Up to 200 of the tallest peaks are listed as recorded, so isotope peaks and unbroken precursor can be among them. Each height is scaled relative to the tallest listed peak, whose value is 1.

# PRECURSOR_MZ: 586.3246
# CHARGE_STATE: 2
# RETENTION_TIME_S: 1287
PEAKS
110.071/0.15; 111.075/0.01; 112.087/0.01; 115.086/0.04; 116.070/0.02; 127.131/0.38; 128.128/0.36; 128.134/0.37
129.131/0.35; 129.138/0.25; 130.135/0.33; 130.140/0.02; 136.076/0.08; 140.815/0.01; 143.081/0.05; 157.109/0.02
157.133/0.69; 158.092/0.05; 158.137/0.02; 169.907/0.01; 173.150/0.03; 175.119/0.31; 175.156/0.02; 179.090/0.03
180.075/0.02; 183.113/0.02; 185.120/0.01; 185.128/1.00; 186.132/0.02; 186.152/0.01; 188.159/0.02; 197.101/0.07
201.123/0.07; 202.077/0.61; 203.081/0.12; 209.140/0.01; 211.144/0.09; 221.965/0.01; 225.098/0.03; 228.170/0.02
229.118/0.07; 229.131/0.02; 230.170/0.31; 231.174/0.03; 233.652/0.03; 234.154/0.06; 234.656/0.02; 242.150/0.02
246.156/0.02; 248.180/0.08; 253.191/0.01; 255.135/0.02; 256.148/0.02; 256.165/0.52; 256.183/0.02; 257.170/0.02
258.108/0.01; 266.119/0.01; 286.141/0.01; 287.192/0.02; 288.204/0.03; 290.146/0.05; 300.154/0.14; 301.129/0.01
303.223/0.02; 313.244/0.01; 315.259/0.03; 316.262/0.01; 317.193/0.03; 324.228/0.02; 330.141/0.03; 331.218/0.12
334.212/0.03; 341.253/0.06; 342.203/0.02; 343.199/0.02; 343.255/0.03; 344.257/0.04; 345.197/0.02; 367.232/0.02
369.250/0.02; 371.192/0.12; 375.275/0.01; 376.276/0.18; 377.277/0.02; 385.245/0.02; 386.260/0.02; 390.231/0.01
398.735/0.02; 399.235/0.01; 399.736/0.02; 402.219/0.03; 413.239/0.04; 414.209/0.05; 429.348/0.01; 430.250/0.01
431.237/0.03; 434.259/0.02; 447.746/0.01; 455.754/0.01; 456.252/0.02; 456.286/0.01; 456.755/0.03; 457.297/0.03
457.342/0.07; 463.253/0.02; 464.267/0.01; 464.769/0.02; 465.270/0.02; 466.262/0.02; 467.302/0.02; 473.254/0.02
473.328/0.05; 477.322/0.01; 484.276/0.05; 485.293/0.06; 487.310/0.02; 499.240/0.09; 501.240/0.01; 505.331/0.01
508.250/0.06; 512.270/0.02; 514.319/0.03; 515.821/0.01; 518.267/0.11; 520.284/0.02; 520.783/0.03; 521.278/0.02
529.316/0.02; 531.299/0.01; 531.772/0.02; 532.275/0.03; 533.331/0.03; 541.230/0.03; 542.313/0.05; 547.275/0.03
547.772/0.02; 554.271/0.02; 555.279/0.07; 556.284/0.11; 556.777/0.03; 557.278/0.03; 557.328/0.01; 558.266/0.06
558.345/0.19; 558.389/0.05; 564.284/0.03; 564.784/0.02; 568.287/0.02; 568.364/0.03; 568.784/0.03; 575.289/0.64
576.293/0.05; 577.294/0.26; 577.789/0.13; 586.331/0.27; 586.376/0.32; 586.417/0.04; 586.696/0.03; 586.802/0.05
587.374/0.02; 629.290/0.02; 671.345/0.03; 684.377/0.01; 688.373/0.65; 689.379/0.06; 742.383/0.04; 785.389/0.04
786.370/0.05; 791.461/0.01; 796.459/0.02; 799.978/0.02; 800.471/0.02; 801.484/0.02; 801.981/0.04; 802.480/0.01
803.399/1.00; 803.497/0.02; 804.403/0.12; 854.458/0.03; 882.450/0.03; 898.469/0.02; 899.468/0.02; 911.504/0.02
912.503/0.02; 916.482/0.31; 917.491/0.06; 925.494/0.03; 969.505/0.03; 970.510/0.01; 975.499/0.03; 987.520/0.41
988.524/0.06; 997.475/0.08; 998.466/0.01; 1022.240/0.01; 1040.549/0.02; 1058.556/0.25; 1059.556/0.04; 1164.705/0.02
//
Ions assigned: 175.119 y1, 246.156 y2, 317.193 y3, 431.237 y4, 518.267 y5, 575.289 y6, 688.373 y7, 803.399 y8, 916.482 y9, 987.520 y10, 1058.556 y11, 185.128 b2, 256.165 b3, 369.250 b4, 484.276 b5, 157.109 y1-H2O, 158.092 y1-NH3, 229.131 y2-NH3, 414.209 y4-NH3, 501.240 y5-NH3, 557.278 y6-H2O, 558.266 y6-NH3, 671.345 y7-NH3, 785.389 y8-H2O, 786.370 y8-NH3, 898.469 y9-H2O, 969.505 y10-H2O, 1040.549 y11-H2O, 520.783 y11-H2O^2, 466.262 b5-H2O, 157.133 a2, 228.170 a3, 341.253 a4, 115.086 internal AA-CO, 143.081 internal AA, 201.123 internal ID-CO, 229.118 internal ID, 286.141 internal DIG, 300.154 internal AID, 330.141 internal GSNA, 342.203 internal IDI, 371.192 internal AAID, 413.239 internal AIDI, 112.087 Imm-R-NH3, 127.131 reporter, 128.128 reporter, 128.134 reporter, 129.131 reporter, 129.138 reporter, 130.135 reporter, 130.140 reporter, 158.137 a2 iso1, 186.132 b2 iso1, 257.170 b3 iso1, 576.293 y6 iso1, 689.379 y7 iso1, 804.403 y8 iso1, 899.468 y9-H2O iso1, 917.491 y9 iso1, 970.510 y10-H2O iso1, 988.524 y10 iso1, 1059.556 y11 iso1
Likeliest peptide: IAAIDIGSNAAR
Reliability: 99%
Modifications: none
Molecular formula: C49H86N16O17
Intensity explained: 61%
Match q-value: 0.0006
Precursor neutral mass: 1170.635 Da
Order not fixed by the main ion series: none

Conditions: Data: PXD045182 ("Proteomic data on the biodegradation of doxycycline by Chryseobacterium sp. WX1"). The sample was taken from Chryseobacterium sp. P567. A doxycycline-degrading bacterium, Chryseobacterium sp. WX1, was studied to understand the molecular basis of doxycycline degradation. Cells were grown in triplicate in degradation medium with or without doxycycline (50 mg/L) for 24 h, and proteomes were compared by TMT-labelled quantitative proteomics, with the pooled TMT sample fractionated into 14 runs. Sample conditions: strain: WX1; material: cells; time: 24 h; medium: doxycycline degradation medium. Proteins were subjected to digestion with trypsin. The mass spectrometer used was Orbitrap Exploris 480, with HCD as the fragmentation method.